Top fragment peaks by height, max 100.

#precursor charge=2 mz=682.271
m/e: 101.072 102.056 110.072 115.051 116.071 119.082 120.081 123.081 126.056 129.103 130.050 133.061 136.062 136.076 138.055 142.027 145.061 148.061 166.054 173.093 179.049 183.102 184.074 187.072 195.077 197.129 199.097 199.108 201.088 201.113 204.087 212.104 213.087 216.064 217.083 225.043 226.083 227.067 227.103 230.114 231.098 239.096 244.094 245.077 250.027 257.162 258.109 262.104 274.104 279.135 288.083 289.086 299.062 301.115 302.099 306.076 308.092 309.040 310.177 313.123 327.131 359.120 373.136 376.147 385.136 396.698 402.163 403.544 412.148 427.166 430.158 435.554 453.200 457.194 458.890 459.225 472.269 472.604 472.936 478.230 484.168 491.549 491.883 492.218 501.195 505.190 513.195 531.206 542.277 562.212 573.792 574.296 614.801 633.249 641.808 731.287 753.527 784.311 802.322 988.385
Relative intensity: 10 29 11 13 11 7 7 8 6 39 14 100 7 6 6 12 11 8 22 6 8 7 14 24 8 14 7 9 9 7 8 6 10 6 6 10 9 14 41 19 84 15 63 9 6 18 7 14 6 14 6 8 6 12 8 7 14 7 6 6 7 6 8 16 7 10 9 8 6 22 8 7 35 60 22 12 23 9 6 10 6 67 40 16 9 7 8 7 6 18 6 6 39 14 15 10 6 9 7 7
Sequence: TQGDEAEAGEGGEN
Match confidence: 0.99
Modified residues: none
Chemical formula: C51H78N16O28
Calculated monoisotopic mass: 1362.5171 Da
Share of listed intensity explained: 30%
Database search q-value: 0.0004
Taxon: Mus musculus
Fragment annotation: {"101.072": "Imm-Q", "102.056": "Imm-E", "115.051": "y1-H2O", "133.061": "y1", "212.104": "b2-H2O", "213.087": "b2-NH3", "230.114": "b2", "244.094": "y2-H2O", "245.077": "y2-NH3", "258.109": "EAG internal", "262.104": "y2", "301.115": "y3-H2O", "302.099": "y3-NH3", "359.120": "y4-NH3", "373.136": "GDEA internal", "376.147": "y4", "385.136": "b4-NH3", "402.163": "b4", "430.158": "QGDE internal", "505.190": "y5", "513.195": "b5-H2O", "531.206": "b5", "562.212": "y6", "633.249": "y7", "731.287": "b7", "784.311": "b8-H2O", "802.322": "b8", "988.385": "b10"}

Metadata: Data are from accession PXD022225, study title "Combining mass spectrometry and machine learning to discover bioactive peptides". organism=Mus musculus. The sample: material: brain; strain: C57BL/KS; genotype: Lepr db/+; health: lean control; time: age 15 weeks. Prep note: protease digestion skipped. Precursors were fragmented using HCD.